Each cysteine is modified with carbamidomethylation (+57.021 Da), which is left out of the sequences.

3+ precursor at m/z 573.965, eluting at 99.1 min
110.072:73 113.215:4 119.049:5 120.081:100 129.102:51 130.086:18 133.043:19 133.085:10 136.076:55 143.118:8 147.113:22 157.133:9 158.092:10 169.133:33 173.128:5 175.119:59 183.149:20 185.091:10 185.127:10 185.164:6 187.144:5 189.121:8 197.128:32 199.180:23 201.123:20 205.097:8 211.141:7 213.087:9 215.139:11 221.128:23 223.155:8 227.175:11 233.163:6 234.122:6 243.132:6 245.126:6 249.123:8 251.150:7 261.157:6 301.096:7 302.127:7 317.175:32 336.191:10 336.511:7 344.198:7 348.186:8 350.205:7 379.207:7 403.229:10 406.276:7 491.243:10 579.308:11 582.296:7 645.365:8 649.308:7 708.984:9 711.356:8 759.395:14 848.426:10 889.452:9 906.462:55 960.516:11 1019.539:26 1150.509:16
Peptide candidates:
#1 DPLTHHLFNLEVER [firm]
Modifications: none; Calculated mass: 1718.8740 Da; Backbone bonds with an ion: 7 of 13; Organism: Apis mellifera; Precursor neutral mass: 1718.873 Da
Fragment ions: 110.07: H immonium, 120.08: F immonium, 158.09: y1-17, 175.12: y1, 185.09: a2, 213.09: b2, 403.23: y3, 645.37: y5, 759.40: y6, 889.45: y7-17, 906.46: y7, 1019.54: y8

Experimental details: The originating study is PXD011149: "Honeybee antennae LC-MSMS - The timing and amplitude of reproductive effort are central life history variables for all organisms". Sampled organism(s): Apis mellifera. The study asks why honey bees selected for royal jelly production raise far more queens, focusing on sensory differences in nurse bees. Antennal proteomes of nurse bees from unselected Italian bees and royal jelly bees (3 colonies each) were compared by label-free quantification. Cleavage enzyme: trypsin. The mass spectrometer used for acquisition was Q Exactive.